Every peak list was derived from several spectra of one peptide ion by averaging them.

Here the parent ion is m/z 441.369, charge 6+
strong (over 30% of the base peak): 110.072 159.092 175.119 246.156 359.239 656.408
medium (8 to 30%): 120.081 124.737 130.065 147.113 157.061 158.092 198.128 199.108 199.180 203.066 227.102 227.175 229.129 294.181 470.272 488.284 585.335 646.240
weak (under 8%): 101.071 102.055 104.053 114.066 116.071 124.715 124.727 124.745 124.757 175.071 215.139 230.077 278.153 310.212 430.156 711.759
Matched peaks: 110.072 is imm(H) | 159.092 is imm(W) | 359.239 is y3+ | 175.119 is y1+ | 246.156 is y2+ | 470.272 is y4-H2O+ | 120.081 is imm(F) | 229.129 is y2-NH3+ | 488.284 is y4+ | 158.092 is y1-NH3+ | 199.108 is int. PE-CO | 203.066 is b2+ | 227.102 is int. PE | 646.240 is b11++ | 585.335 is y5+ | 175.071 is a2+ | 711.759 is b12++ | 102.055 is imm(E) | 104.053 is imm(M)
Ranked matches: {"SDEDHHHGDFNMHLWLSPEIAR": "fairly confident"}
Mods: none
Bonds covered: 8 of 21
Protein: High-affinity zinc uptake system protein ZnuA (znuA, P39172)
Stretches of unproven order: S1-D2, E3-N11, H13-S17

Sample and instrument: Source species: Escherichia coli. Fragmentation technique: HCD.